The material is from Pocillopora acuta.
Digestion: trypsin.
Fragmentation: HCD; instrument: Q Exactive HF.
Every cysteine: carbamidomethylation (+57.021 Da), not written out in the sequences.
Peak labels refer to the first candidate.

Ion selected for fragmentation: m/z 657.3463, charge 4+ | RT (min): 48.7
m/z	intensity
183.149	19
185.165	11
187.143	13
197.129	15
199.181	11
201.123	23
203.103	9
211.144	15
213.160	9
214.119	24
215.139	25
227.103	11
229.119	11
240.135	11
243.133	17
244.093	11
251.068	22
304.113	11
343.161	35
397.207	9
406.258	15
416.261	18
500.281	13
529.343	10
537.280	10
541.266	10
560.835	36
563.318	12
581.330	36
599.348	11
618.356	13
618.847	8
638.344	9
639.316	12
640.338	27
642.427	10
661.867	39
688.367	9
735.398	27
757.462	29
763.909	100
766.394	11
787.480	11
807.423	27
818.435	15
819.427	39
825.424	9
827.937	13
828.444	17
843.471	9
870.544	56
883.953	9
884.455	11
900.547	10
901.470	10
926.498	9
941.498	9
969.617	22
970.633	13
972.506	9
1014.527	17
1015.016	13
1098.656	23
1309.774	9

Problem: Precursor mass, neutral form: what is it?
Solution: Multiplying (m/z − 1.00728) by 4 gives a neutral mass of 2625.356 Da.

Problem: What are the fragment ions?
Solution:
* 560.835 = y9++
* 618.356 = y10++
* 661.867 = y11++
* 735.398 = y12++
* 763.909 = y13++
* 827.937 = y14++
* 901.470 = y15++
* 1014.527 = y17++
* 243.133 = b2+
* 500.281 = b4+
* 599.348 = b5+
* 825.424 = b7+
* 972.506 = b8+
* 883.953 = b15++
* 843.471 = y7-NH3+
* 819.427 = y14-NH3++
* 581.330 = b5-H2O+
* 807.423 = b7-H2O+
* 215.139 = a2+
* 183.149 = internal PL-CO
* 197.129 = internal VP
* 211.144 = internal PL
* 227.103 = internal PE
* 828.444 = y14++ iso1
* 884.455 = b15++ iso1

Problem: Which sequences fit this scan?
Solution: ELEKVPEFQGFSDFLATFPLRR - 99%